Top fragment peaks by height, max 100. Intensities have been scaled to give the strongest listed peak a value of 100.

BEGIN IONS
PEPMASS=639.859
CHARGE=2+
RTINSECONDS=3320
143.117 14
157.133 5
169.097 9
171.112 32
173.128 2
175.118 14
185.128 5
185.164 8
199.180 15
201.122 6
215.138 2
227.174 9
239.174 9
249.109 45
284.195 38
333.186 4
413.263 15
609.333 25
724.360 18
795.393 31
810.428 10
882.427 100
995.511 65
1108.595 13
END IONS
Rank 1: VAILSAN[Deamidated]YLASR
How sure: high, 99%
Other contenders: none found
Mods: deamidation on N7
Formula: C57H95N15O18
Explained intensity: 80%
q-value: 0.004
Order taken from the database: V1-A2, Y8-L9, A10-S11
Annotation:
* 143.12 = a2
* 157.13 = internal-AI-CO
* 171.11 = b2
* 173.13 = internal-LS-CO
* 175.12 = y1
* 185.13 = internal-AI
* 199.18 = internal-IL-CO
* 201.12 = internal-LS
* 227.17 = internal-IL
* 284.20 = b3
* 333.19 = y3
* 609.33 = y5
* 724.36 = y6
* 795.39 = y7
* 882.43 = y8
* 995.51 = y9
* 1108.60 = y10

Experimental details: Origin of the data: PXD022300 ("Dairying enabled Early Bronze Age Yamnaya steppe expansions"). Sample conditions: organism: Homo sapiens; material: dental calculus (ancient). Protein digestion was performed with trypsin. The measurements were made on Q Exactive HF.